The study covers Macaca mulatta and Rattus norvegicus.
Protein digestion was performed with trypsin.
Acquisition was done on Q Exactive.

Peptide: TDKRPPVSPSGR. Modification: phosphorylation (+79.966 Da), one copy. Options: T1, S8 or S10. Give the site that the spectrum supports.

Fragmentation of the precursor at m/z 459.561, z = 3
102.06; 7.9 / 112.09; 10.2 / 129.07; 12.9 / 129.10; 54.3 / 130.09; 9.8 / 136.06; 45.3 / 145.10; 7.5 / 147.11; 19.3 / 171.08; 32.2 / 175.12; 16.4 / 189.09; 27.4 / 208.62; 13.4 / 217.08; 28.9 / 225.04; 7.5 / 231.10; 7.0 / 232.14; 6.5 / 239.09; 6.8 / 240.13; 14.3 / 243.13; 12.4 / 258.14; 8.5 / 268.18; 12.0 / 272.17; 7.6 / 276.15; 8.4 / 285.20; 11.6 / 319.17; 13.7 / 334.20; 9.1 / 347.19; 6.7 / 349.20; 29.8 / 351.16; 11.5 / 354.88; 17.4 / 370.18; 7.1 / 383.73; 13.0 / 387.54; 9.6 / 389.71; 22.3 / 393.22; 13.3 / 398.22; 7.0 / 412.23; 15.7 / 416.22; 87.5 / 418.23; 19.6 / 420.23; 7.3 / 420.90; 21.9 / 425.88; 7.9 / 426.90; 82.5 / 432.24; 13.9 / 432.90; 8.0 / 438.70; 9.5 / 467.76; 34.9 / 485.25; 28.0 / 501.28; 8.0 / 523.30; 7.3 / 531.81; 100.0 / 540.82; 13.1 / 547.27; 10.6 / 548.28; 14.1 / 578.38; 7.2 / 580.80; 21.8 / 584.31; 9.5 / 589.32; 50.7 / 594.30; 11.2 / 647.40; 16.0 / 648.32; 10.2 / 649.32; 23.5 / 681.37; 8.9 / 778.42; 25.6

The modified site is S8, giving TDKRPPVS(ph)PSGR. Placement on S8 fits y4(2+) at 208.62, y3 at 319.17 and y4 at 416.22; placement on S10 does not. b2 at 217.08, y8(2+) at 438.70 and y10(2+) at 580.80 will fit S8 but will not fit T1.

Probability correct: 99%
Annotated peaks: {"112.09": "R-NH3 immonium", "175.12": "y1", "189.09": "a2", "208.62": "y4(2+)", "217.08": "b2", "232.14": "y2", "243.13": "y5-H3PO4(2+)", "285.20": "int(KR)", "319.17": "y3", "387.54": "y10(3+)", "389.71": "y8-H3PO4(2+)", "398.22": "y4-H2O", "416.22": "y4", "425.88": "y11(3+)", "426.90": "p-H3PO4(3+)", "432.24": "b8-H3PO4(2+)", "438.70": "y8(2+)", "467.76": "y9-H3PO4(2+)", "485.25": "y5-H3PO4", "501.28": "b4", "531.81": "y10-H3PO4(2+)", "580.80": "y10(2+)", "584.31": "y6-H3PO4", "589.32": "y11-H3PO4(2+)", "681.37": "y7-H3PO4", "778.42": "y8-H3PO4"}